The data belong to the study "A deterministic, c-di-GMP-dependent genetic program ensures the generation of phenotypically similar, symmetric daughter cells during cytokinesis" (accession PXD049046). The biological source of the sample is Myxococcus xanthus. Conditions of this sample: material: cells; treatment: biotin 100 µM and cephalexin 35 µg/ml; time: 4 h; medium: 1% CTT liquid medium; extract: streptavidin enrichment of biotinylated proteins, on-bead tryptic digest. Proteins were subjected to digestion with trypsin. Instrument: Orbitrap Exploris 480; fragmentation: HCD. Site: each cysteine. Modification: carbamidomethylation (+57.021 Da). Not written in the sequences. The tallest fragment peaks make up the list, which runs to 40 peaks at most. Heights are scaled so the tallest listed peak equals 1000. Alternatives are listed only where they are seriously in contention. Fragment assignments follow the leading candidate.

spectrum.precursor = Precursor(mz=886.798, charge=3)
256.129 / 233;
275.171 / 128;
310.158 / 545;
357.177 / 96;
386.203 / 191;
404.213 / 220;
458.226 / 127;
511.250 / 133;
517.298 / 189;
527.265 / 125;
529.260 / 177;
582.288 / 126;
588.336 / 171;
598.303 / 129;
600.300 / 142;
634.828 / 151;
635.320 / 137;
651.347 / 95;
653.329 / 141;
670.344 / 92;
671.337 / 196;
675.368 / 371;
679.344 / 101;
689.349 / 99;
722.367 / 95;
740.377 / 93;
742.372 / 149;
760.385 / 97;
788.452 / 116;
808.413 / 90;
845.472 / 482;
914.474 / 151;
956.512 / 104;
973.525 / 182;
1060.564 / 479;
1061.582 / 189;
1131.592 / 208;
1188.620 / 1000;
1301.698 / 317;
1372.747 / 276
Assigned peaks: y12+ at 1188.620; y8+ at 845.472; y10+ at 1060.564; y6+ at 675.368; y13+ at 1301.698; y14+ at 1372.747; b3-H2O+ at 256.129; y3+ at 404.213; y11+ at 1131.592; b8-H2O+ at 671.337; y3-H2O+ at 386.203; y4+ at 517.298; y9+ at 973.525; b6-H2O+ at 529.260; y5+ at 588.336; b12-H2O++ at 634.828; y16++ at 914.474; b9-H2O+ at 742.372; b7-H2O+ at 600.300; b12-NH3++ at 635.320; int. AATK(+226.08) at 598.303; y2+ at 275.171; b5-H2O+ at 458.226; int. ATK(+226.08) at 527.265; y7+ at 788.452; y9-NH3+ at 956.512; b13++ at 679.344; b8+ at 689.349; b9+ at 760.385; b4-H2O+ at 357.177; y13++ at 651.347; b13-H2O++ at 670.344
Putative peptide: TTATTAAAAATK(+226.08)ALGASQGLSALEQK
How sure: probable, 90%
PTMs: biotinylation on K12; Explained intensity: 83%; Bonds covered: 16 of 25; Protein: Uncharacterized protein (BHS09_11790, A0A4Y6BMN2); Species: Myxococcus xanthus; Neutral mass: 2657.372 Da